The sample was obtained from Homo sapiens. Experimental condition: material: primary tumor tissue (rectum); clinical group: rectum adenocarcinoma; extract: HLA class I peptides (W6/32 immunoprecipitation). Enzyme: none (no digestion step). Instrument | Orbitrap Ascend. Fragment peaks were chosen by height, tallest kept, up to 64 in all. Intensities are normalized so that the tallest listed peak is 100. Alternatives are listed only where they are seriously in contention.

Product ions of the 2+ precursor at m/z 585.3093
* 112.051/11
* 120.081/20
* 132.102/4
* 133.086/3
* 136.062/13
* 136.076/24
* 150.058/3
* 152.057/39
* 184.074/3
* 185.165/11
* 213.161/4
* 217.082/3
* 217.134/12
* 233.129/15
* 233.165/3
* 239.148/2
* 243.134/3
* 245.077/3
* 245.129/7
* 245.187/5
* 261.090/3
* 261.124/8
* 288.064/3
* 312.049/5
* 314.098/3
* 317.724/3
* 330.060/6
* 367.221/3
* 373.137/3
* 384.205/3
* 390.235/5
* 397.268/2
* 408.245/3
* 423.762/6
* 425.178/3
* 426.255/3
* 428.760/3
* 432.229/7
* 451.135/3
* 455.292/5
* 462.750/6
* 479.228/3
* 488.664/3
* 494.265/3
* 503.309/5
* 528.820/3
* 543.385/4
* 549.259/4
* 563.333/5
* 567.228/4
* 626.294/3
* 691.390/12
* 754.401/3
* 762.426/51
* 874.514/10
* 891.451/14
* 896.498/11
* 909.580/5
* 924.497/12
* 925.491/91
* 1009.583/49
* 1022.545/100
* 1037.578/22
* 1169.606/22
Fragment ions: 132.102 -> y1; 563.333 -> y4; 691.390 -> y5; 762.426 -> y6; 925.491 -> y7; 1022.545 -> y8; 245.129 -> b2; 479.228 -> b4; 891.451 -> b7; 217.134 -> a2; 1169.606 -> precursor; 120.081 -> F immonium; 136.076 -> Y immonium
Putative peptide: FPYAQRQFL
P(correct): 99%
PTMs: none; Chemical formula: C57H80N14O13; Precursor error: +1.0 ppm; Backbone bonds with an ion: 7 of 8; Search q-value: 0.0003; Order taken from the database: R6-Q7
Probable co-eluting peptide: YPDHIKGLIL, 2+, precursor 584.84. Ions: 245.187 -> y2; 261.124 -> b2; 543.385 -> y5; 626.294 -> b5; 924.497 -> b8; 1037.578 -> b9